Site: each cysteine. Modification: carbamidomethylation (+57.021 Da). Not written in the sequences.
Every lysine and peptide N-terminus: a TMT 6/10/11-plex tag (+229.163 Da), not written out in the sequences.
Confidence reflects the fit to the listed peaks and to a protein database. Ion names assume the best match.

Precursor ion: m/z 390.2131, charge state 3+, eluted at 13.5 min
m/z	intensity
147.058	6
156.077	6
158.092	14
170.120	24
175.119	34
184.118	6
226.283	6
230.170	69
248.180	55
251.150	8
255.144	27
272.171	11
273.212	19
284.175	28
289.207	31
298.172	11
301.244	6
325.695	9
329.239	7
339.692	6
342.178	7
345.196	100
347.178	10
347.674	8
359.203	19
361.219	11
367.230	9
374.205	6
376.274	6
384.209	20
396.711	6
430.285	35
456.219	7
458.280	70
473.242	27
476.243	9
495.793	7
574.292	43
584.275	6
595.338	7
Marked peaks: 175.119 = y1 +R, 272.171 = y2 +P, 359.203 = y3 +S, 473.242 = y4 +N, 574.292 = y5 +T, 345.196 = b1 +D, 458.280 = b2 +L, 595.338 = b3 +H, 298.172 = b3^2, 158.092 = y1-NH3, 255.144 = y2-NH3, 342.178 = y3-NH3, 456.219 = y4-NH3, 347.178 = y6-H2O^2, 339.692 = b4-H2O^2, 396.711 = b5-H2O^2, 430.285 = a2, 384.209 = precursor-H2O^3, 251.150 = internal LH, 230.170 = cleaved tag
Candidate sequences:
* DLHTNSPR	0.99
Modifications: only the fixed ones
Bonds covered: 7 of 7
Residues whose order the peaks leave open: none

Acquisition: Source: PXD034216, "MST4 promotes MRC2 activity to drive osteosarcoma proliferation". Source species: Homo sapiens. Conditions of this sample: strain: SaOS-2; material: osteosarcoma cells; tmt mix: MST4 overexpression and empty vector control, three replicates each. The digesting enzyme was trypsin. Acquisition details: instrument Orbitrap Fusion, fragmentation HCD.